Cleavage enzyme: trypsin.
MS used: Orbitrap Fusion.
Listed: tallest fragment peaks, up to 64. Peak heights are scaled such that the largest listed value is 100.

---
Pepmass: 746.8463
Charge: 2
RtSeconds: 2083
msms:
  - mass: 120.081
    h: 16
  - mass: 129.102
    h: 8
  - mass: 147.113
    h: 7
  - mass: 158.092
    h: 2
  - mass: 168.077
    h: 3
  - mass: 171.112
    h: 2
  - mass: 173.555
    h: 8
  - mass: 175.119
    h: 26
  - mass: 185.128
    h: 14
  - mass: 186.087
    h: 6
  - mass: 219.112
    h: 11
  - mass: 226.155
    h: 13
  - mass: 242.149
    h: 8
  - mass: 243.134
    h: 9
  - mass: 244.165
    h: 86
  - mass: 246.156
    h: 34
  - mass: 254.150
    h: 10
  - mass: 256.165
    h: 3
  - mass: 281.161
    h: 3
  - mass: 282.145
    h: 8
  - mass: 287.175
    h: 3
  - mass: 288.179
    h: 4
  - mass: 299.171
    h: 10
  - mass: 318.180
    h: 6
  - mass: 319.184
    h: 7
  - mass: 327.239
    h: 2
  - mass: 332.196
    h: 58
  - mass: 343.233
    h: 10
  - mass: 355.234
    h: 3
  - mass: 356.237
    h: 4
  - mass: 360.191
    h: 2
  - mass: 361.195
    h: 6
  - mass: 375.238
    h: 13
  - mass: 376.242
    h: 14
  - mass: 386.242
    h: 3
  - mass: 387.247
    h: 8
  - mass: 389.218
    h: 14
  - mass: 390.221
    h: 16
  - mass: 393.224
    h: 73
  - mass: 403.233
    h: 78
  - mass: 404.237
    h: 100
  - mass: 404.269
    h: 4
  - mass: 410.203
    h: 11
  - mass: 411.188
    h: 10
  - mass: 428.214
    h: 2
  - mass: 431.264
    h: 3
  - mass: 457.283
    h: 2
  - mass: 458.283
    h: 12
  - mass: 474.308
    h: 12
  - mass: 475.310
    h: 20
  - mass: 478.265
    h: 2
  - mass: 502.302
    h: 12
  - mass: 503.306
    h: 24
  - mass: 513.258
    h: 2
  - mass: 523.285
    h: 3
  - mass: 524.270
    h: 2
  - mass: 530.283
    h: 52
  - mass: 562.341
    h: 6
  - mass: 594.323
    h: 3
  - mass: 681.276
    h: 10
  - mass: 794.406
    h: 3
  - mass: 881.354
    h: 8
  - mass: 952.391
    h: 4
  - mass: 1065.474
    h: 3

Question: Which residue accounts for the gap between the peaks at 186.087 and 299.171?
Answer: The gap is 113.084, which matches leucine or isoleucine (L/I), residue mass 113.084.

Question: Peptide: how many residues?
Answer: 13 amino acid residues.

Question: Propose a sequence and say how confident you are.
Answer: QGLELAAEC[+47.9847]HFAR
Certainty: fairly confident
Other possibilities: none

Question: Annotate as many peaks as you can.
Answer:
120.081: imm F
158.092: a2
168.077: b2-18
175.119: y1
186.087: b2
246.156: y2
256.165: int. LAA
281.161: b3-18
282.145: b3-17
299.171: b3
393.224: y3
410.203: b4-18
411.188: b4-17
428.214: b4
513.258: y4-17
523.285: b5-18
524.270: b5-17
530.283: y4
594.323: b6-18
681.276: y5
794.406: b8-18
881.354: y7
952.391: y8
1065.474: y9

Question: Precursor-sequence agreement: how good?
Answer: Using the theoretical m/z of 746.8461, one obtains an error of +0.3 ppm.